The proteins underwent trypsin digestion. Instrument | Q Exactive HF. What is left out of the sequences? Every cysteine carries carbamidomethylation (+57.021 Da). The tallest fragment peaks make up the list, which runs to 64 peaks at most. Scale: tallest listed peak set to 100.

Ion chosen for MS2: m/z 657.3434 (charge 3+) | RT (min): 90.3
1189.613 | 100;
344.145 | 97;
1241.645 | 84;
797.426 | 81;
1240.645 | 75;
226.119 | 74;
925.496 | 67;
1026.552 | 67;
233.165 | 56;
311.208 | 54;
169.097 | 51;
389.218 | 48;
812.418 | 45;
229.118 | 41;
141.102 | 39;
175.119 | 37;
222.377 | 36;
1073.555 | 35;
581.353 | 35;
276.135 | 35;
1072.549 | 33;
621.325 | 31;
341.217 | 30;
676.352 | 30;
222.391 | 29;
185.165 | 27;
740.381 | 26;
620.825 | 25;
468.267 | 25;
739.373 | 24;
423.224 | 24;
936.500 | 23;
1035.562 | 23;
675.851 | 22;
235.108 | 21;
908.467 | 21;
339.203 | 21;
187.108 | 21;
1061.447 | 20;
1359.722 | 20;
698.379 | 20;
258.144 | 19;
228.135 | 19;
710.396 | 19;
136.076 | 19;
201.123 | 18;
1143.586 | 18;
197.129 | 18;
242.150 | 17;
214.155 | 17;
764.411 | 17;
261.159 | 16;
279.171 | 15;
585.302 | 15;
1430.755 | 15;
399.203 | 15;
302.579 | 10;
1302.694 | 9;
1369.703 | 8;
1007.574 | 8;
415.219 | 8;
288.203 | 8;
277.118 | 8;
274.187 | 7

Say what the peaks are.
136.076 immonium Y; 175.119 y1; 201.123 a2; 226.119 internal PAG; 229.118 b2; 242.150 internal AGI; 288.203 y2; 339.203 internal PAGI; 344.145 b3; 698.379 y5; 764.411 y13++; 812.418 y6; 925.496 y7; 1026.552 y8; 1189.613 y9; 1302.694 y10; 1359.722 y11; 1430.755 y12

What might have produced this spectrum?
#1 LDDVPAGIYTLNCLHLR (0.99)

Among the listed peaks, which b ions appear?
b2 and b3.

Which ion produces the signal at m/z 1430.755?
That peak, m/z 1430.755, is y12: the last 12 residues (AGIYTLNCLHLR), charge 1+.

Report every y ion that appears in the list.
y1, y2, y5, y6, y7, y8, y9, y10, y11, y12 and y13.

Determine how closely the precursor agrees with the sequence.
Compared with the calculated m/z (657.3437), the error amounts to -0.4 ppm.